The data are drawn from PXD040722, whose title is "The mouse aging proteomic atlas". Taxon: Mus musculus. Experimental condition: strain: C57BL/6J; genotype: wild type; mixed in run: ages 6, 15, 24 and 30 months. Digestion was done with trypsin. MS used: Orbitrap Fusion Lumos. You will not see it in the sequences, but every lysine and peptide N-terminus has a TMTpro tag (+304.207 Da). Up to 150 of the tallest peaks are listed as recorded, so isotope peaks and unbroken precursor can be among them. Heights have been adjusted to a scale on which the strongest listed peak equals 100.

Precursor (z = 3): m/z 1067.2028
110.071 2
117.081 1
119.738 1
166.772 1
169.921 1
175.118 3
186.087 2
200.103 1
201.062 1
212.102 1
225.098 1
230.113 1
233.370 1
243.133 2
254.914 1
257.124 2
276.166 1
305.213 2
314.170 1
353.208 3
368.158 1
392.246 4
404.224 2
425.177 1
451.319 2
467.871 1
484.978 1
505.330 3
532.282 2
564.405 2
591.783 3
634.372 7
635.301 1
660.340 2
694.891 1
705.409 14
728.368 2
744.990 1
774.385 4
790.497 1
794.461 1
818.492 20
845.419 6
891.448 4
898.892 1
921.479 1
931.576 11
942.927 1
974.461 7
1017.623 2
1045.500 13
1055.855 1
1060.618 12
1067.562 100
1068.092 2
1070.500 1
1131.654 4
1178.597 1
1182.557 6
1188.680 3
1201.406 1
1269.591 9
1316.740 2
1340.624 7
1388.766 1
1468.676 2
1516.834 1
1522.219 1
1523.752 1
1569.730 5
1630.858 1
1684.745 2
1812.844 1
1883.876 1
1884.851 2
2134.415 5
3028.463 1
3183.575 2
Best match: SIEALLEAGQAQDTQASHAEANQQQTR
ID confidence: 99%
Modified residues: only the fixed ones; Calculated mass: 3198.5826 Da; Matched intensity: 53%; Cleavages seen: 25 of 26; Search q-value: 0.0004; Measured neutral mass: 3198.587 Da; Stretches of unproven order: A11-Q12
Fragment ions:
- 110.071: imm H
- 175.118: y1+
- 186.087: internal-GQ
- 200.103: internal-QA
- 212.102: internal-TQ-H2O
- 225.098: internal-SH
- 230.113: internal-TQ
- 243.133: internal-IE
- 257.124: internal-QQ
- 276.166: y2+
- 305.213: intact tag
- 314.170: internal-IEA
- 392.246: b1+
- 404.224: y3+
- 425.177: internal-SHAE
- 505.330: b2+
- 532.282: y4+
- 591.783: y10++
- 634.372: b3+
- 635.301: y11++
- 660.340: y5+
- 705.409: b4+
- 774.385: y6+
- 790.497: a5+
- 818.492: b5+
- 845.419: y7+
- 931.576: b6+
- 974.461: y8+
- 1045.500: y9+
- 1060.618: b7+
- 1131.654: b8+
- 1182.557: y10+
- 1188.680: b9+
- 1269.591: y11+
- 1316.740: b10+
- 1340.624: y12+
- 1468.676: y13+
- 1569.730: y14+
- 1630.858: b13+
- 1684.745: y15+